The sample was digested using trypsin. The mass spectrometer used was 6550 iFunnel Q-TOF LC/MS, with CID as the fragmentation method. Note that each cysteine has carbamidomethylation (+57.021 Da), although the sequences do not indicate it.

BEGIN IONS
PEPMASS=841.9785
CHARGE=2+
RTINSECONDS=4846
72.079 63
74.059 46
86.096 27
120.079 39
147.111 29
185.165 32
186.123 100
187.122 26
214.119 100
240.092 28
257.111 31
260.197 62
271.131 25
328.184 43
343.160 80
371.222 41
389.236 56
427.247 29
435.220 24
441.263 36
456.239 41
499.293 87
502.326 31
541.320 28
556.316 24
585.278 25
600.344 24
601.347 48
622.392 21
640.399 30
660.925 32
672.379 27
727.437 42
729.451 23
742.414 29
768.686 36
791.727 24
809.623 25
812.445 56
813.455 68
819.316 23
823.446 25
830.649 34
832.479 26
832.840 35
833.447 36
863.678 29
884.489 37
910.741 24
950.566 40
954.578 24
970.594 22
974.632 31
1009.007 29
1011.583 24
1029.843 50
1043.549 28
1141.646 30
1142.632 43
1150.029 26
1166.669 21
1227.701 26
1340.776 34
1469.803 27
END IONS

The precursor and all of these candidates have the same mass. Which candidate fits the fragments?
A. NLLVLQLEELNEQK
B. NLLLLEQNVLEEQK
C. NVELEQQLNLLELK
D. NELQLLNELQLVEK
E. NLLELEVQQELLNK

Final answer: C, NVELEQQLNLLELK. Matched b and y ions by option: 1 for A, 1 for B, 13 for C, 2 for D and 1 for E.

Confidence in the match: 90%
Matched peaks:
mz,ion
72.079,immonium V
86.096,immonium L/I
147.111,y1
186.123,a2
214.119,b2
260.197,y2
343.160,b3
371.222,y3-H2O
389.236,y3
456.239,b4
502.326,y4
541.320,y9-NH3 2+
585.278,b5
729.451,y6
833.447,parent-NH3 2+
970.594,y8
1227.701,y10
1340.776,y11
1469.803,y12
Probable co-eluting peptide: VLVDIVSAAAAATPGLGR [z=2] - y6 600.344, y8 742.414, y9 813.455, y10 884.489